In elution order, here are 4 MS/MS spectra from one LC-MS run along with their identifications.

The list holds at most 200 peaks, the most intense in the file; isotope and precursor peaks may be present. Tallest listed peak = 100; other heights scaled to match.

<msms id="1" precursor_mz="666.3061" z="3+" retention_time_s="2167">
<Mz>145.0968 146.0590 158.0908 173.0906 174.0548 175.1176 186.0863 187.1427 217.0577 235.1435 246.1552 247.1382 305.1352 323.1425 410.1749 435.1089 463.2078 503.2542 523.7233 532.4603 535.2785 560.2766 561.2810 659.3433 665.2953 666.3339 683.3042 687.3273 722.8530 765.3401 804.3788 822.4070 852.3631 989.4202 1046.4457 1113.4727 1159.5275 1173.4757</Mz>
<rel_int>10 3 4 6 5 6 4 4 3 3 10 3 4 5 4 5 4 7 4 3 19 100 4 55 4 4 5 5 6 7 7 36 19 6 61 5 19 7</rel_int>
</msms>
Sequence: ATGC(cam)YATIIGHSDDGTTTR
Confidence in the match: 99%
Chemical formula: C81H129N25O32S | Calculated monoisotopic mass: 1995.8956 Da | Error: +0.4 ppm | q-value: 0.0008 | Measured neutral mass: 1995.896 Da | Residues whose order the peaks leave open: A1-T2, G3-C4, T7-I8, G15-T18
Matched peaks:
175.1176	y1
535.2785	y5
765.3401	y7
852.3631	y8
989.4202	y9
1046.4457	y10
523.7233	y10++
1159.5275	y11
687.3273	y13++
722.8530	y14++
804.3788	y15++
173.0906	b2
158.0908	y1-NH3
145.0968	a2

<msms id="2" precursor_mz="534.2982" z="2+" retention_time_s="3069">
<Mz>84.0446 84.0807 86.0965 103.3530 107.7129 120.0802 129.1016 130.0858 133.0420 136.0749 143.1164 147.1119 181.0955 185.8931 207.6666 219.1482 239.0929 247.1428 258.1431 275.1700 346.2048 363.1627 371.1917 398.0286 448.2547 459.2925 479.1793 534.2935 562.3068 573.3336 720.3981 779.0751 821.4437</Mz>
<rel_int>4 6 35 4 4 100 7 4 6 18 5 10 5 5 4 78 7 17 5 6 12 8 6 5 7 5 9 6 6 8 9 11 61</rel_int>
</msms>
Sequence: FVTFNIAQK
Confidence in the match: 99%
Chemical formula: C51H78N12O13 | Calculated monoisotopic mass: 1066.5811 Da | Error: +0.7 ppm | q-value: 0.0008 | Measured neutral mass: 1066.582 Da | Residues whose order the peaks leave open: F1-V2
Matched peaks:
147.1119	y1
275.1700	y2
346.2048	y3
459.2925	y4
573.3336	y5
720.3981	y6
821.4437	y7
247.1428	b2
129.1016	y1-H2O
130.0858	y1-NH3
258.1431	y2-NH3
219.1482	a2
534.2935	precursor++
363.1627	internal TFN
84.0446	Imm-Q-NH3
84.0807	Imm-K-NH3
86.0965	Imm-L/I
120.0802	Imm-F

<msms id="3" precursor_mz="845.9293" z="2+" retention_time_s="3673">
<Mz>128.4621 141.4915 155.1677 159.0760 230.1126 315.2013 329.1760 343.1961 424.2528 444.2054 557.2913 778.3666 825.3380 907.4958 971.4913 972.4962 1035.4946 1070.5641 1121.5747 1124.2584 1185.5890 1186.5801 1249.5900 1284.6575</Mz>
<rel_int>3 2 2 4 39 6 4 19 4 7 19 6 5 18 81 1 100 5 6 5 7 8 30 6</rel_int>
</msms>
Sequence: TGAIVDVPIGM(ox)EM(ox)LGR
Confidence in the match: 90%
Chemical formula: C71H123N19O24S2 | Calculated monoisotopic mass: 1689.8430 Da | Error: +0.6 ppm | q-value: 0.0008 | Measured neutral mass: 1689.844 Da | Residues whose order the peaks leave open: T1-G2, P8-R16
Matched peaks:
1035.4946	y9
1249.5900	y11
159.0760	b2
230.1126	b3
343.1961	b4
557.2913	b6
971.4913	y9-CH4SO
1070.5641	y10-CH4SO
1185.5890	y11-CH4SO
1284.6575	y12-CH4SO
424.2528	b5-H2O
315.2013	a4
972.4962	y9-CH4SO M+1

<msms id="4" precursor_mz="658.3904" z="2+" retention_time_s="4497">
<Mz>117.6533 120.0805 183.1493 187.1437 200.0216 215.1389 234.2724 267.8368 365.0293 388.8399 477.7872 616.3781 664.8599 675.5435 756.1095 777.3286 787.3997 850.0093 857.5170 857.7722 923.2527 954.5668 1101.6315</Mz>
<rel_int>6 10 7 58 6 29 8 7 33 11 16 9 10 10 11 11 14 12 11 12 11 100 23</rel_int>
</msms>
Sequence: TIFPLQNITLR
Confidence in the match: 90%
Chemical formula: C61H102N16O16 | Calculated monoisotopic mass: 1314.7660 Da | Error: +0.2 ppm | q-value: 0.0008 | Measured neutral mass: 1314.766 Da | Residues whose order the peaks leave open: T1-I2, L5-Q6, N7-R11
Matched peaks:
616.3781	y5
857.5170	y7
954.5668	y8
477.7872	y8++
1101.6315	y9
215.1389	b2
187.1437	a2
120.0805	Imm-F

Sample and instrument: Taxon: Paramecium tetraurelia. The study asks how the Paramecium PiggyMac (Pgm) domesticated transposase and its PgmL partners are targeted during programmed DNA elimination. Proximity labelling proteomes of Pgm and PgmL4a revealed condensin I subunits, and immunoprecipitations of a developmental condensin tested its physical links to the cleavage machinery. enzyme=trypsin. Which instrument? timsTOF Pro 2.